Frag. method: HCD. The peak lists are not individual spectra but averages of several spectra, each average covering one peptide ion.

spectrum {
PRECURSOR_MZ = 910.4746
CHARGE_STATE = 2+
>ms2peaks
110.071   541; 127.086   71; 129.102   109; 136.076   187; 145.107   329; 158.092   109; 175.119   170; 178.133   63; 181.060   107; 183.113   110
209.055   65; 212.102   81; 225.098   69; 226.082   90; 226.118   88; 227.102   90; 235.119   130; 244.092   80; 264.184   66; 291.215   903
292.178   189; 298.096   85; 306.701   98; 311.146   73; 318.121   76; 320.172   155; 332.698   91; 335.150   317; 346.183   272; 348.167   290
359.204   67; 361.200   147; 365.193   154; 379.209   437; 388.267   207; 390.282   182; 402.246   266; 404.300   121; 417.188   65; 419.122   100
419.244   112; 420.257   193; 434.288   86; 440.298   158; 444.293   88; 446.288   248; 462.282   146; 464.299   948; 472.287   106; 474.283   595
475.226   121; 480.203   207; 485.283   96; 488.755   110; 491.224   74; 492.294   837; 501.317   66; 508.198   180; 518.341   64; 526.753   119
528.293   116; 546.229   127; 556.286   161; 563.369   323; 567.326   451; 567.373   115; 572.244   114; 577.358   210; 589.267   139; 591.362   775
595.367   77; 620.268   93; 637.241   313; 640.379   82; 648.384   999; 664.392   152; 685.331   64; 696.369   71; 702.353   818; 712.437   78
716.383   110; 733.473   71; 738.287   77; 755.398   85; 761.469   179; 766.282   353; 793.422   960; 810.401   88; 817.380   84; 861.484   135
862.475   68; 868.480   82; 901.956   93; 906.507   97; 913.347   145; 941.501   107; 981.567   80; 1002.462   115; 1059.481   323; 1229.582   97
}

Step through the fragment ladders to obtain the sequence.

Converting the precursor at m/z 910.4746 (2+) to neutral mass gives 1818.935 Da.

y ions in order from the C-terminus, measured from water plus a proton (19.018):
y1 175.119: +156.101 = R
y3 346.183: +171.064 = maybe G + N; order not shown
y4 475.226: +129.043 = E
y5 589.267: +114.041 = N
y6 702.353: +113.086 = L/I
y7 817.380: +115.027 = D
y9 1002.462: +185.082 = maybe A + N, or G + Q; order not shown
y10 1059.481: +57.019 = G
y12 1229.582: +170.101 = maybe A + V, or G + L/I; order not shown
Step from the final y ion to the whole peptide (MH+): 590.36 = an unread stretch

Stepping through the b ions from the N-terminus, beginning from a proton (1.007):
b1 292.178: +291.171 = F with the terminal +144.10
b2 379.209: +87.031 = S
b3 492.294: +113.085 = L/I
b4 591.362: +99.068 = V
b5 648.384: +57.022 = G
b6 761.469: +113.085 = L/I

The steps fix (itraq4)-FSLVGLG[185.082 Da]DLNE[171.064 Da]R, where a mass stands for residues that they leave open. Read L as L or I.

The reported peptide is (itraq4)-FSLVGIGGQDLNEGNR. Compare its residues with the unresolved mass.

Gap 185.082 -> GQ (185.080)
Gap 171.064 -> GN (171.064)
The peptide's calculated mass is 1818.935 Da.

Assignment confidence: 99%
Peak assignments:
tag ion 145.107
y1-NH3 158.092
y1 175.119
a1 264.184
b1 292.178
y3 346.183
b2-H2O 361.200
b2 379.209
a3 464.299
b3-H2O 474.283
y4 475.226
b3 492.294
a4 563.369
y5-NH3 572.244
y5 589.267
b4 591.362
b5 648.384
y6-NH3 685.331
y6 702.353
a6 733.473
b6 761.469
y7 817.380
p-NH3^2 901.956
y9 1002.462
y10 1059.481
y12 1229.582